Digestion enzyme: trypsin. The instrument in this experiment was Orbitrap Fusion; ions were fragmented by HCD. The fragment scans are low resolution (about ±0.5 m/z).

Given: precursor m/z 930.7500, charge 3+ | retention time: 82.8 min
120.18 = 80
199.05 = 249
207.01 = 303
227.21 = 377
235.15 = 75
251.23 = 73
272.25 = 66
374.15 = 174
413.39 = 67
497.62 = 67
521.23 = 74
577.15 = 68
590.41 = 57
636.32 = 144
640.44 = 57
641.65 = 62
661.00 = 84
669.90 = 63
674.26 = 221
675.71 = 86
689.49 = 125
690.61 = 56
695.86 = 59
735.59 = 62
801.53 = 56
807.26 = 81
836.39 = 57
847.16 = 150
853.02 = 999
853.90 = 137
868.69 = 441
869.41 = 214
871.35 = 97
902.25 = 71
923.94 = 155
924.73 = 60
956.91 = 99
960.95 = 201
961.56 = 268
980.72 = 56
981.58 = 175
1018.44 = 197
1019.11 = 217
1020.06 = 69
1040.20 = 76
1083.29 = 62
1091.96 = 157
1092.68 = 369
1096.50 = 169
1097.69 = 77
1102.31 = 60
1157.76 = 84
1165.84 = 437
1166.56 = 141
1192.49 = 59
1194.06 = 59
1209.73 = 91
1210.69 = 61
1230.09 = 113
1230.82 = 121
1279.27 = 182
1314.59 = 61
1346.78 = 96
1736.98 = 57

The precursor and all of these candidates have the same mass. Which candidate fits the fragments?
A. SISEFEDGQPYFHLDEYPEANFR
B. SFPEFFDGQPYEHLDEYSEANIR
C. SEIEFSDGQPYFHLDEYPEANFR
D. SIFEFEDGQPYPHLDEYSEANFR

Candidate B. b and y ions matched: 2 for A, 13 for B, 5 for C and 7 for D.

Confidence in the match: 0.99
Identified fragments:
  120.18 imm(F)
  207.01 a(2)
  235.15 b(2)
  590.41 b(5)-H2O
  674.26 y(11)^2
  689.49 y(6)
  690.61 y(6) isotope
  853.02 y(21)^3
  868.69 y(14)^2
  960.95 y(16)^2 or b(16)-H2O^2
  981.58 y(8)
  1018.44 y(17)^2
  1083.29 y(18)-H2O^2
  1091.96 y(18)^2
  1096.50 y(9)
  1097.69 y(9) isotope
  1165.84 y(19)^2
  1192.49 y(10)-NH3
  1209.73 y(10)
  1210.69 y(10) isotope
  1230.09 y(20)^2
  1346.78 y(11)